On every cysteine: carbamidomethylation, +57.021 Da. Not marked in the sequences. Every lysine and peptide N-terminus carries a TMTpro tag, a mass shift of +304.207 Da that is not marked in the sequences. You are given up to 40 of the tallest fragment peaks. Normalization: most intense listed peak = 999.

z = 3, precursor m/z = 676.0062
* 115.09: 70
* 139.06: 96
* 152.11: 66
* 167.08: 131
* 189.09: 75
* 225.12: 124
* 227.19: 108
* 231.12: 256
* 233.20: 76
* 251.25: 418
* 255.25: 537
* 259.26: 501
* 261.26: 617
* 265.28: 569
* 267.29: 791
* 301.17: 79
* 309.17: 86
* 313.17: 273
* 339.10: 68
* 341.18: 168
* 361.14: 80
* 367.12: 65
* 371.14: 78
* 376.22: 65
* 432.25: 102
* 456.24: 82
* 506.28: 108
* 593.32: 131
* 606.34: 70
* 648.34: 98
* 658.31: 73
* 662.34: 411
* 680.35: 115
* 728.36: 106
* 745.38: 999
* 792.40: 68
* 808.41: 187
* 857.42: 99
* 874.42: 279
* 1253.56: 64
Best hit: NSSSAGSGSLEPSEGLSR (90%)
Modifications: only the fixed ones; Molecular formula: C75[13C]7H137N23[15N]2O34; Intensity explained: 29%; Bond coverage: 7 of 17; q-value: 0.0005; Protein: DDB1- and CUL4-associated factor 11 (Dcaf11, G3HDE7); Taxon: Cricetulus griseus
Peak identities: y4 432.25, y7 745.38, y8 874.42, b2 506.28, b3 593.32, b4 680.35, b6 808.41, y7-NH3 728.36, b4-H2O 662.34

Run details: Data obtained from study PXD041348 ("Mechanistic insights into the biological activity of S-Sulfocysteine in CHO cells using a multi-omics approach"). Material from Cricetulus griseus was analysed. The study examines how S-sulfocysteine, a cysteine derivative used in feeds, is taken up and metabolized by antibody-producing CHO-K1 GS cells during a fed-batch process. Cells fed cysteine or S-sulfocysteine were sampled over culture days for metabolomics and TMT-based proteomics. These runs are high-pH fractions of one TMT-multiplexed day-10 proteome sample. Sample conditions: run type: fraction series; strain: CHO-K1 GS; material: cells; extract: tryptic peptides, high pH reversed-phase fraction; fraction: fraction 1. The enzyme used for digestion was trypsin. Acquisition instrument: timsTOF Pro.